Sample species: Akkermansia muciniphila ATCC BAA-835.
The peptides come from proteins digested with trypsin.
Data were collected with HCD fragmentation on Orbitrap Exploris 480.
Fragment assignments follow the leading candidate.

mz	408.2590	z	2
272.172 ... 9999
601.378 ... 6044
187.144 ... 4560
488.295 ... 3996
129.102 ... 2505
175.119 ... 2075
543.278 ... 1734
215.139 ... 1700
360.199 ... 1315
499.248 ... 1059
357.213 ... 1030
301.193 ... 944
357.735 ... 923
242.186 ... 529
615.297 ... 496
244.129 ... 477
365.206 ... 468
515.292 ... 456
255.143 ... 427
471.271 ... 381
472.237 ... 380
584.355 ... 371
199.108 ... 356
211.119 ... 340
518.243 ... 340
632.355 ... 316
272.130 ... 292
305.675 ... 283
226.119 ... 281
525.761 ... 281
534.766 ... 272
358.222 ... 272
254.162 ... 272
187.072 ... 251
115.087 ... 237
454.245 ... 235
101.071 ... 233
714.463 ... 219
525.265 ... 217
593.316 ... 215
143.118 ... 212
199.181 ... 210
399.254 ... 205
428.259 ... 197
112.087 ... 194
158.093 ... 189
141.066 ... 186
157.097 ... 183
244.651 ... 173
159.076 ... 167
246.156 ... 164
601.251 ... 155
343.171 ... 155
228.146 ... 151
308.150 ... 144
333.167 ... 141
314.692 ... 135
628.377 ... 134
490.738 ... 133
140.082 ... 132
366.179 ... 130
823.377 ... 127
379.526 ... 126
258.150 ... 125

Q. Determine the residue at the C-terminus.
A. Arginine, symbol R.

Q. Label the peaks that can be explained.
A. 175.119 (y1), 246.156 (y2), 360.199 (y3), 488.295 (y4), 244.651 (y4++), 601.378 (y5), 301.193 (y5++), 714.463 (y6), 357.735 (y6++), 215.139 (b2), 158.093 (y1-NH3), 228.146 (y2-H2O), 343.171 (y3-NH3), 471.271 (y4-NH3), 584.355 (y5-NH3), 187.144 (a2), 399.254 (parent-H2O++), 242.186 (int(IK)), 112.087 (imm R-NH3)

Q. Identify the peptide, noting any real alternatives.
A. {"TLIKNAR": "secure, 99%"}

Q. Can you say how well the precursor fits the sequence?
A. The m/z calculates to 408.2585, so the error is +1.2 ppm.

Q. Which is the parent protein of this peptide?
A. N-acetylglucosamine-6-phosphate deacetylase (Amuc_0948, B2UQP5), residues 3 to 9.